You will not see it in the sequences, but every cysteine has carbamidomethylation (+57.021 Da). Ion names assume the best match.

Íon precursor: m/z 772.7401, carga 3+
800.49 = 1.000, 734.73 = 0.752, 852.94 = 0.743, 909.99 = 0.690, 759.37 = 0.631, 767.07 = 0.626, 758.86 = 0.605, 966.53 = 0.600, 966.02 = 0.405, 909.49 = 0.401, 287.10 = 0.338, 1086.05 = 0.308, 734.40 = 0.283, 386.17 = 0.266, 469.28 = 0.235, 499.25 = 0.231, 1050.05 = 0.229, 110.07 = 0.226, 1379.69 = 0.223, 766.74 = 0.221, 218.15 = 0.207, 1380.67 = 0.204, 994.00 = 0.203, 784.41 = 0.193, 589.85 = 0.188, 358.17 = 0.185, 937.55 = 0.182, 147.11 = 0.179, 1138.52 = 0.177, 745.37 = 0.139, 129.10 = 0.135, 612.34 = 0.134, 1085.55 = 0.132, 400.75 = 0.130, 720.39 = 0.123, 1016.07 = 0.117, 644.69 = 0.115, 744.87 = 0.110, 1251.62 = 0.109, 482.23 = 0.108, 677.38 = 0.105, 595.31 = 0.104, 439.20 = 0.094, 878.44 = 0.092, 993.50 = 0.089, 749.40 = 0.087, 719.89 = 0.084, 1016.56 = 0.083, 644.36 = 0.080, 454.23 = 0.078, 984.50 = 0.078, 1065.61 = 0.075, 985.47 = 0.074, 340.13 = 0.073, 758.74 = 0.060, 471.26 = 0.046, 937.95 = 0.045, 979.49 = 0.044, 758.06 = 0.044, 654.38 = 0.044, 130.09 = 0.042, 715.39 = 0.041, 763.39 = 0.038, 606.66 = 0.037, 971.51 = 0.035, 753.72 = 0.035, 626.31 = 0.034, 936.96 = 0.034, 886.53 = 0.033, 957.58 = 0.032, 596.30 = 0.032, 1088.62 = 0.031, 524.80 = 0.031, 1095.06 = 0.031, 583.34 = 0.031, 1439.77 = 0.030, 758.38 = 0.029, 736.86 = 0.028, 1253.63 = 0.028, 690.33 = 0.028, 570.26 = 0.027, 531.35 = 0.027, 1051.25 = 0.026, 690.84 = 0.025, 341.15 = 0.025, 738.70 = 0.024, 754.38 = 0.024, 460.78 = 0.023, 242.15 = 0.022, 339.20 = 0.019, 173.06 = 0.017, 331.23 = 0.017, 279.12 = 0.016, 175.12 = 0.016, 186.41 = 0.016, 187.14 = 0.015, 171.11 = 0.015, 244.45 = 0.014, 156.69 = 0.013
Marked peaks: 147.11 -> y1; 218.15 -> y2; 331.23 -> y3; 531.35 -> y5; 800.49 -> y8; 400.75 -> y8²⁺; 937.55 -> y9; 469.28 -> y9²⁺; 1065.61 -> y10; 589.85 -> y11²⁺; 654.38 -> y12²⁺; 719.89 -> y13²⁺; 784.41 -> y14²⁺; 852.94 -> y15²⁺; 909.49 -> y16²⁺; 966.02 -> y17²⁺; 677.38 -> y18³⁺; 715.39 -> y19³⁺; 734.40 -> y20³⁺; 173.06 -> b2; 287.10 -> b3; 386.17 -> b4; 499.25 -> b5; 612.34 -> b6; 749.40 -> b7; 878.44 -> b8; 1138.52 -> b10; 1251.62 -> b11; 626.31 -> b11²⁺; 1379.69 -> b12; 690.33 -> b12²⁺; 758.86 -> b13²⁺; 936.96 -> b17²⁺; 993.50 -> b18²⁺; 1050.05 -> b19²⁺; 1085.55 -> b20²⁺; 129.10 -> y1-H2O; 130.09 -> y1-NH3; 524.80 -> y10-NH3²⁺; 482.23 -> b5-NH3; 595.31 -> b6-NH3; 984.50 -> b18-H2O²⁺; 358.17 -> a4; 766.74 -> p-H2O³⁺; 767.07 -> p-NH3³⁺; 242.15 -> internal IQ; 110.07 -> immonium H; 720.39 -> y13²⁺ isotope; 759.37 -> b13²⁺ isotope; 909.99 -> y16²⁺ isotope; 966.53 -> y17²⁺ isotope; 994.00 -> b18²⁺ isotope; 1086.05 -> b20²⁺ isotope
Rank 1: DGNVLLHEMQ[Deamidated]IQHPTASLIAK
Confidence: confident
PTMs: deamidation on Q10 | Molecular formula: C101H166N28O32S | Explained intensity: 80% | Species: Homo sapiens

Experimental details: The sample under study is from Homo sapiens. Cleaved with trypsin. MS/MS fragmentation: HCD.